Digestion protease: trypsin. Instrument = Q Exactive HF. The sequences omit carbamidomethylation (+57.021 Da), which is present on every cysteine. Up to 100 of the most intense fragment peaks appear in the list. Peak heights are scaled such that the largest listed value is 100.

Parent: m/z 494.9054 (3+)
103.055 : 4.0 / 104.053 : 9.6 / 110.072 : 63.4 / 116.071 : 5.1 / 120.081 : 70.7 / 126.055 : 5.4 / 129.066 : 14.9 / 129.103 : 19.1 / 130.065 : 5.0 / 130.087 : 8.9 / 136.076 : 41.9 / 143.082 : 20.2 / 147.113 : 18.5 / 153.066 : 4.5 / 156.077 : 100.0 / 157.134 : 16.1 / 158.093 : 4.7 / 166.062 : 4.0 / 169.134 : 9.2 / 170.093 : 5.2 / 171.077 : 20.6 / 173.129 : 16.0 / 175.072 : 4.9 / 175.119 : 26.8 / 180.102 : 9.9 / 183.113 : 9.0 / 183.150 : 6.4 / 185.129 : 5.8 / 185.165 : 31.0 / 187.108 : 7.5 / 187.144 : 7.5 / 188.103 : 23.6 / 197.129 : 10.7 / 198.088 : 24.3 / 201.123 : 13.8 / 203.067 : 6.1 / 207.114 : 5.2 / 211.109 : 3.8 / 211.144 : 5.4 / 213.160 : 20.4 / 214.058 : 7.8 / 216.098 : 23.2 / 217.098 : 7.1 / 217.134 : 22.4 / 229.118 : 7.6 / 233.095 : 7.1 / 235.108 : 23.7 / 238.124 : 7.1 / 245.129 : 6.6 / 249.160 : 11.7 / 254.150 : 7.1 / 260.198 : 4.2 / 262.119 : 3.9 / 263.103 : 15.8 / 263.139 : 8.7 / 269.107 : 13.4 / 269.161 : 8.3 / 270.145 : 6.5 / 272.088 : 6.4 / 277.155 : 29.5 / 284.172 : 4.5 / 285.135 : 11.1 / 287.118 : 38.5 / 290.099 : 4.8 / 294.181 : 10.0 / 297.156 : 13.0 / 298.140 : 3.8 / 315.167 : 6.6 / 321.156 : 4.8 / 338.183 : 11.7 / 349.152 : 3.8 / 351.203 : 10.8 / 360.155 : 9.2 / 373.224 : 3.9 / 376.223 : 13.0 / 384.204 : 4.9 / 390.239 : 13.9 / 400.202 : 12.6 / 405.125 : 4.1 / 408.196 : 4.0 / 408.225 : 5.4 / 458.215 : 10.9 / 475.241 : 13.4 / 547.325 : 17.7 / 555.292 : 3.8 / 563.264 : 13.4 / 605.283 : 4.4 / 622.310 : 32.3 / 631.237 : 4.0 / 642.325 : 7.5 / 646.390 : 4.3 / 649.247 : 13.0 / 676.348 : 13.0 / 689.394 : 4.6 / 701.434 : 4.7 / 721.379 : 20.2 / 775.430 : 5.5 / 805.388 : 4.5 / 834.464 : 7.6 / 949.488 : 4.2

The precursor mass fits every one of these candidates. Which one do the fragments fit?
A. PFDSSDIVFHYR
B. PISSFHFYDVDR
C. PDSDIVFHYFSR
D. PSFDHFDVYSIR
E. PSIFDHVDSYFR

Select A (PFDSSDIVFHYR).

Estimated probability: 99%
Explained peaks: 110.072 = imm H | 120.081 = imm F | 136.076 = imm Y | 158.093 = y1-NH3 | 175.119 = y1 | 217.134 = a2 | 238.124 = y3²⁺ | 245.129 = b2 | 272.088 = int DSS-H2O | 290.099 = int DSS | 321.156 = y2-NH3 | 338.183 = y2 | 360.155 = b3 | 384.204 = int VFH | 405.125 = int DSSD | 458.215 = y3-NH3 | 475.241 = y3 | 605.283 = y4-NH3 | 622.310 = y4 | 631.237 = b6-H2O | 649.247 = b6 | 721.379 = y5 | 834.464 = y6 | 949.488 = y7